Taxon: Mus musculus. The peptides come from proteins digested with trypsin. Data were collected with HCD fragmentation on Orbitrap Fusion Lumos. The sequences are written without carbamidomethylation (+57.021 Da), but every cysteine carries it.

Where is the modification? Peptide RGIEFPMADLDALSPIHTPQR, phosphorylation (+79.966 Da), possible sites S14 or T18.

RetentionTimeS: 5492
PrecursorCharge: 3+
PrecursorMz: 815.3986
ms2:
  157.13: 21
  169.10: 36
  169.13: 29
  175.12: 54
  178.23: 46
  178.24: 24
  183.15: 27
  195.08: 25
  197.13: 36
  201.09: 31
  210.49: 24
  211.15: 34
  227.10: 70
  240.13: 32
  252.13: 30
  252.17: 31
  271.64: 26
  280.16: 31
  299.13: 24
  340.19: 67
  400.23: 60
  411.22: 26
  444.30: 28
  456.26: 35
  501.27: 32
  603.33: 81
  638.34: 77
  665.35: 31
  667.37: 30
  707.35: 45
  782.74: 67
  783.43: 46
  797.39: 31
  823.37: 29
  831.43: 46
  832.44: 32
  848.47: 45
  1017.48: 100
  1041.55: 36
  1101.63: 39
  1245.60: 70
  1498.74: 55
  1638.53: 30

S14 is the site: RGIEFPMADLDALS[+79.9663]PIHTPQR. Fits S14, not T18: y4 at 501.27, y5 at 638.34 and y7 at 848.47.

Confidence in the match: very high
Peak identities: 175.12 y1, 400.23 y3, 501.27 y4, 638.34 y5, 848.47 y7, 456.26 b4, 603.33 b5, 831.43 b7, 1017.48 b9, 1245.60 b11, 1101.63 y10-H3PO4, 1498.74 b14-H3PO4, 782.74 parent-H3PO4^3, 183.15 PI-CO internal, 211.15 PI internal